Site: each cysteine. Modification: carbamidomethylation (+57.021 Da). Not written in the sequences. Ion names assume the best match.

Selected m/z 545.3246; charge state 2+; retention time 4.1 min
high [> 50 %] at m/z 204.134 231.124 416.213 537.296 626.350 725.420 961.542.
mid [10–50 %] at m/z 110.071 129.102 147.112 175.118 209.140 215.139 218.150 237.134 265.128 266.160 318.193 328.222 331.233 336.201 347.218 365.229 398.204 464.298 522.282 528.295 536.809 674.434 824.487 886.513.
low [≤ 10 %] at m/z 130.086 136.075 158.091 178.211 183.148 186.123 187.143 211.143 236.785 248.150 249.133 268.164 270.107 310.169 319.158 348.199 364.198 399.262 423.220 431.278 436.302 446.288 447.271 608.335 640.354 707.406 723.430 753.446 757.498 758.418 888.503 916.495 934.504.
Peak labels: y6+ 626.35 | y4+ 416.21 | y9+ 961.54 | y7+ 725.42 | y2+ 204.13 | y8+ 824.49 | y1-H2O+ 129.10 | internal HV 237.13 | b4+ 464.30 | immonium H 110.07 | b3+ 365.23 | internal HV-CO 209.14 | b2+ 266.16 | parent-NH3++ 536.81 | internal HVV 336.20 | b6+ 674.43 | y4-H2O+ 398.20 | y1+ 147.11 | b8+ 886.51 | b3-H2O+ 347.22 | b2-NH3+ 249.13 | y6-H2O+ 608.34 | internal PLPD 423.22 | b2-H2O+ 248.15 | internal PL 211.14 | y3+ 319.16 | b3-NH3+ 348.20 | y2-H2O+ 186.12 | a4+ 436.30 | internal PL-CO 183.15 | y7-H2O+ 707.41 | b4-NH3+ 447.27 | y1-NH3+ 130.09 | internal PDG 270.11 | b4-H2O+ 446.29
Suggested sequence: KHVVPLPDGK
Confidence: very strong, 99%
Modified residues: none
Formula: C50H84N14O13
Theoretical neutral mass: 1088.6342 Da
Matched intensity: 70%
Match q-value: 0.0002

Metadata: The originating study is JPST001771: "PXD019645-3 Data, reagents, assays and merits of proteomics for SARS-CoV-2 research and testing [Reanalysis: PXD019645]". Sample details: material: cells. The protease here was trypsin. Instrument | Orbitrap Fusion Lumos.